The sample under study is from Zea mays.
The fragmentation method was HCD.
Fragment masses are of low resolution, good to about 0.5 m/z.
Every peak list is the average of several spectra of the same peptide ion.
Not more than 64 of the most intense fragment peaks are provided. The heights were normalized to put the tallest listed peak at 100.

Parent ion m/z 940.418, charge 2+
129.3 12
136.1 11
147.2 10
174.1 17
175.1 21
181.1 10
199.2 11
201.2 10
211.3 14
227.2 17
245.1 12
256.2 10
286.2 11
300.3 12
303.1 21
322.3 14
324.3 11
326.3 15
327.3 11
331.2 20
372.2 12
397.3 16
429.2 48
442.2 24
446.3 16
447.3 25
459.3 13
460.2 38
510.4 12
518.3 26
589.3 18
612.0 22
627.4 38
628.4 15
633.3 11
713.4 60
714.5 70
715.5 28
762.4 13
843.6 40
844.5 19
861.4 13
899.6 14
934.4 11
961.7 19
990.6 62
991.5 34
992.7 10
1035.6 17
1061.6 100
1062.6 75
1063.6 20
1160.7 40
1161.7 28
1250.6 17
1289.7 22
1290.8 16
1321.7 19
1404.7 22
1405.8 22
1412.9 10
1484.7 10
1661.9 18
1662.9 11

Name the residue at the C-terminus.
R (arginine).

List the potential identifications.
MESGADEVAFESPAHFR
Confidence: 0.99

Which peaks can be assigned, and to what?
m/z 175.1: y1
m/z 322.3: y2
m/z 442.2: y3-NH3
m/z 459.3: y3
m/z 627.4: y5
m/z 628.4: y5 isotope
m/z 714.5: y6
m/z 715.5: y6 isotope
m/z 843.6: y7
m/z 844.5: y7 isotope
m/z 990.6: y8
m/z 991.5: y8 isotope
m/z 1061.6: y9
m/z 1062.6: y9 isotope
m/z 1160.7: y10
m/z 1161.7: y10 isotope
m/z 1289.7: y11
m/z 1290.8: y11 isotope
m/z 1404.7: y12
m/z 1405.8: y12 isotope

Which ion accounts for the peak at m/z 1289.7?
The identity of the m/z 1289.7 peak is y11: the last 11 residues (EVAFESPAHFR), charge 1+.